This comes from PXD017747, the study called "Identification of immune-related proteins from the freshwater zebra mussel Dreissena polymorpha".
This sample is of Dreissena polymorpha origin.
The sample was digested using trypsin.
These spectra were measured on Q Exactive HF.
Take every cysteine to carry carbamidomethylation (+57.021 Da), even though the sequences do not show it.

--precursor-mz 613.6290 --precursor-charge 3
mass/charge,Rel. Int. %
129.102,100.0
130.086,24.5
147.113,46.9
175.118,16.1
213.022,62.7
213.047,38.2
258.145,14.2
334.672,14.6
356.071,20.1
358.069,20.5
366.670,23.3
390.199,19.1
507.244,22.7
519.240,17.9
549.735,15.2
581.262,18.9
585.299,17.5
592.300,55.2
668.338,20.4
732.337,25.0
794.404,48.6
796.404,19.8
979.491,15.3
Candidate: LARDEM[Oxidation]QGQFKENEK
Match confidence: 0.99
Mods: oxidation on M6
Theoretical neutral mass: 1837.8629 Da
Cleavages seen: 7 of 14
Source protein: Myosin motor domain-containing protein (DPMN_026642, A0A9D4RDQ0)
Protein positions: 1559-1573
Species: Dreissena polymorpha
Observed mass: 1837.865 Da
Assignments: [(129.102, "y1-H2O"), (592.300, "precursor-CH4SO+++"), (794.404, "y6"), (147.113, "y1"), (732.337, "b6"), (130.086, "y1-NH3"), (366.670, "b6++"), (668.338, "b6-CH4SO"), (390.199, "y3"), (519.240, "y4"), (585.299, "b5"), (979.491, "y8"), (258.145, "y2-H2O")]